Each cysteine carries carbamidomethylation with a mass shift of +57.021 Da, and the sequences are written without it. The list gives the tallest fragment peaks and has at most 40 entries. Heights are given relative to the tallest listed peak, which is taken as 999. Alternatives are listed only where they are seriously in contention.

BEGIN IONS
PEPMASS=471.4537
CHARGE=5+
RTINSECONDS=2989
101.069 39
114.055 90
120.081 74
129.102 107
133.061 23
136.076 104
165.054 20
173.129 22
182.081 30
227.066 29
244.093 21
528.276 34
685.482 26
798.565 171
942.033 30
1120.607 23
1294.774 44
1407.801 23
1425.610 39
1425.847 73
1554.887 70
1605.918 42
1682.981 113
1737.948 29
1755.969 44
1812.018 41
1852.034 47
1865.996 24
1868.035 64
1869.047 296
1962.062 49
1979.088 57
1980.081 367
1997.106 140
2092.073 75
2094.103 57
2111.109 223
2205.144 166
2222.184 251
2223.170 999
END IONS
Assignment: (ac)-AQDQGEKENPMRELRIRKL
Match probability: 99%
Competing matches: none in contention
Modifications: acetylation on the N-terminus
Molecular formula: C98H169N33O32S
Mass error: -0.5 ppm
Share of listed intensity explained: 63%
Bonds covered: 9 of 18
Protein match: Large ribosomal subunit protein uL5 (Rpl11, Q9CXW4)
Location: 2-20
Protein's organism: Mus musculus
Order not fixed by the main ion series: Q2-D3, N9-E13, R15-L19
Assignments:
- 114.055: b1
- 244.093: internal QD
- 685.482: y5
- 798.565: y6
- 1120.607: y18^2
- 1294.774: y10-NH3
- 1425.847: y11
- 1554.887: y12
- 1682.981: y13
- 1812.018: y14
- 1852.034: y15-NH3
- 1869.047: y15
- 1979.088: y16-H2O
- 1980.081: y16-NH3
- 1997.106: y16
- 2094.103: y17-H2O
- 2223.170: y18-NH3

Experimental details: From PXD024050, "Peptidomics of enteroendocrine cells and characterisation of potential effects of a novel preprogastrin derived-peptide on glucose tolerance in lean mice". organism=Mus musculus. The peptides were measured without protease digestion. The measurements were made on Q Exactive.